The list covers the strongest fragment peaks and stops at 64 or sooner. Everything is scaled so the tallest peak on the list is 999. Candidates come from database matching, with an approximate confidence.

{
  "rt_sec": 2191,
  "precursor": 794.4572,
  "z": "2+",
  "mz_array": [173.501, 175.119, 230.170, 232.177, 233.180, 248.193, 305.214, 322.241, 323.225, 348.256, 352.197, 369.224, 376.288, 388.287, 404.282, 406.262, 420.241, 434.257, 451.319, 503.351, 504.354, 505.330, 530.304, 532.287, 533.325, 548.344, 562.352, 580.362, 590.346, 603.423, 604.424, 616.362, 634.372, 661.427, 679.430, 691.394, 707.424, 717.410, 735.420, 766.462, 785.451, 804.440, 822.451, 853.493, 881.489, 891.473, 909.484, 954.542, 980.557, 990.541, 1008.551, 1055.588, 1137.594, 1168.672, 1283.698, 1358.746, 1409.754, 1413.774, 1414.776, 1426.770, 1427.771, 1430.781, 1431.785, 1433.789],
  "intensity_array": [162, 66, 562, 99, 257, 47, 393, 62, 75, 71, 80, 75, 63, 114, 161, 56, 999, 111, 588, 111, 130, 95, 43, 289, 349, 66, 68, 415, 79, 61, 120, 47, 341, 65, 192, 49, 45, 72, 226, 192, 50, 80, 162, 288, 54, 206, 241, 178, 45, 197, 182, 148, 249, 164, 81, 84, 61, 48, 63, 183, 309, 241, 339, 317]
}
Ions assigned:
whole tag 305.214
b1 420.241
y1 451.319
a2 505.330
b2 533.325
y2-H2O 562.352
y2 580.362
b3-H2O 616.362
b3 634.372
y3 679.430
a4 707.424
b4-H2O 717.410
b4 735.420
y4 766.462
p-H2O++ 785.451
b5-H2O 804.440
b5 822.451
y5 853.493
a6 881.489
b6-H2O 891.473
b6 909.484
y6 954.542
a7 980.557
b7-H2O 990.541
b7 1008.551
y7 1055.588
b8 1137.594
y8 1168.672
Possible peptides:
1. [TMTpro]-DLTTSSVEK[TMTpro], probability 99%
Mods: a TMTpro tag on the N-terminus and a TMTpro tag on K9
Calculated monoisotopic mass: 1586.9012 Da
Error: -0.9 ppm
Share of listed intensity explained: 57%
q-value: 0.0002
Protein match: Microtubule-associated protein 1B (Map1b, P15205)
Protein positions: 1843-1851
Species: Rattus norvegicus

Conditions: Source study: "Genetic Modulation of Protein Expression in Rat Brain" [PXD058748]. Sample species: Rattus norvegicus. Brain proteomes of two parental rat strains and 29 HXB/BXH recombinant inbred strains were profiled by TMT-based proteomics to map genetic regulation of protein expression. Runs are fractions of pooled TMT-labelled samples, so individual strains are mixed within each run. Conditions of this sample: material: whole brain. Proteins were digested with trypsin. The instrument in this experiment was Orbitrap Fusion; ions were fragmented by HCD.